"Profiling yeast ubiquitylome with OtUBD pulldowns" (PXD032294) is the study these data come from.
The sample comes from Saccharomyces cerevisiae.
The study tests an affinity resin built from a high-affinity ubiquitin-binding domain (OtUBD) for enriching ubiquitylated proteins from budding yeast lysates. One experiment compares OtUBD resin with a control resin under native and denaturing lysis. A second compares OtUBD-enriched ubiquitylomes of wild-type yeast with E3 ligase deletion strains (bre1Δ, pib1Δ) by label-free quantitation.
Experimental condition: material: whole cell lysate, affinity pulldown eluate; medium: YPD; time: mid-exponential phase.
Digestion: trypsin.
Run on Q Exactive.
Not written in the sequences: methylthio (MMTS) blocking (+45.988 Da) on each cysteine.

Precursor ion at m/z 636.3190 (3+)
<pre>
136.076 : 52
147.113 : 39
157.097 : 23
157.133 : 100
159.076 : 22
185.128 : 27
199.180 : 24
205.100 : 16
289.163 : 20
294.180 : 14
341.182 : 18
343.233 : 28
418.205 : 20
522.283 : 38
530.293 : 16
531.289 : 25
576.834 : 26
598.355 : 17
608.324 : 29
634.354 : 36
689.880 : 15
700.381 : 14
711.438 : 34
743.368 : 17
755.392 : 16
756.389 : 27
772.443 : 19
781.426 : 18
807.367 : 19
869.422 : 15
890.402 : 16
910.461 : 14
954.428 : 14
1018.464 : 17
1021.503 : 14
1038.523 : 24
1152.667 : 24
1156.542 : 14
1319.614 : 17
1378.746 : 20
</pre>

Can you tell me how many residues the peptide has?
Number of residues: 15.

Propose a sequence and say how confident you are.
DRHLPSYQEFPDKFK
Probability correct: 99%
Also possible: none close

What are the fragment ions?
* 136.076 = Imm-Y
* 147.113 = y1
* 634.354 = y5
* 1038.523 = y8
* 781.426 = y6
* 341.182 = PDK internal
* 205.100 = b3^2+
* 869.422 = b7
* 294.180 = y2
* 1021.503 = y8-NH3
* 910.461 = y7
Another precursor seems to contribute: KAAASTPEPNLKDLEPVK/3 at m/z 636.69, with y3 343.233, b6 530.293, y6 700.381, b8 756.389, y12 1378.746